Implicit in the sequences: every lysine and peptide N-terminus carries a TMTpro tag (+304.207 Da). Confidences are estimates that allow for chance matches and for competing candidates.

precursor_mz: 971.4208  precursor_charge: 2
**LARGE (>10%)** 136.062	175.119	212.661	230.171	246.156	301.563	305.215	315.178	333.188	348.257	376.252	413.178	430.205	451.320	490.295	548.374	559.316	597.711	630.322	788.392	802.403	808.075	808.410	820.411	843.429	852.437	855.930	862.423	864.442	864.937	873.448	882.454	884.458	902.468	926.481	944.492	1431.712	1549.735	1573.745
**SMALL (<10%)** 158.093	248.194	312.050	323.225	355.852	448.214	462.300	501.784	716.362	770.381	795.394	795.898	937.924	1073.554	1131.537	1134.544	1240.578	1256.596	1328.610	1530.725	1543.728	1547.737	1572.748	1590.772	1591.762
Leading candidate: ANS[+79.9663]QDSLASRDS[+79.9663]AR, 70% / ANS[+79.9663]QDSLAS[+79.9663]RDSAR, 25%
Too few site-determining ions to place the modification firmly.
Source protein: Microtubule-associated protein 1S (Map1s, Q8C052) | Location: 460-473 | Precursor neutral mass: 1940.827 Da
Annotation (top candidate): 158.093 y1-NH3, 175.119 y1, 246.156 y2, 305.215 intact tag, 315.178 y3-H3PO4, 348.257 a1, 376.252 b1, 430.205 y4-H3PO4, 462.300 a2, 490.295 b2, 559.316 b3-H3PO4, 716.362 b11-H3PO4²⁺, 802.403 b5-H3PO4, 944.492 y9-H3PO4, 1073.554 b8-H3PO4, 1431.712 b11-H3PO4

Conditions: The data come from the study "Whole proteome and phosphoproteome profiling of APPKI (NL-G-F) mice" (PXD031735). This sample is of Mus musculus origin. Sample details: material: brain. The digesting enzyme was trypsin. Spectra from Q Exactive HF, fragmentation method HCD.